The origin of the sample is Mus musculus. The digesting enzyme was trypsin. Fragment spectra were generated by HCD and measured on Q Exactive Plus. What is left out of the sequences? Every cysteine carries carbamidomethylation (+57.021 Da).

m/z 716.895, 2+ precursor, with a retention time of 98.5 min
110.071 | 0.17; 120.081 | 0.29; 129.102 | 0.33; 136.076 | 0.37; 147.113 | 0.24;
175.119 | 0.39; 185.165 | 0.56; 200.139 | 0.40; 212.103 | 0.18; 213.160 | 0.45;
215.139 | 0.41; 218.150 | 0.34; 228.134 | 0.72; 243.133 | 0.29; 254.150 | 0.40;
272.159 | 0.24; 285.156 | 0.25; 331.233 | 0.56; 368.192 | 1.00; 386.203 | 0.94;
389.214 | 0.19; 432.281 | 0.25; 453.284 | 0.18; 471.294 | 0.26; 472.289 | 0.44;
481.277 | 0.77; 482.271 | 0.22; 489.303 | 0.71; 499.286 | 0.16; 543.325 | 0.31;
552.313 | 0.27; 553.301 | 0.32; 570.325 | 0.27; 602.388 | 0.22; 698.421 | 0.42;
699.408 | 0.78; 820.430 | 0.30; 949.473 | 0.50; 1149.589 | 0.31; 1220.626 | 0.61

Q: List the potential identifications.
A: {"VIASLENYAPLSR": "confident, 99%"}

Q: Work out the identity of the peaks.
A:
immonium Y: 136.076
y1: 175.119
a2: 185.165
b2: 213.160
internal IAS-H2O: 254.150
internal IAS: 272.159
y4: 472.289
y5: 543.325
y7: 820.430
y8: 949.473
y10: 1149.589
y11: 1220.626

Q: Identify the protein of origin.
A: Cytochrome b-c1 complex subunit 2, mitochondrial (Uqcrc2, Q9DB77), residues 48 to 60.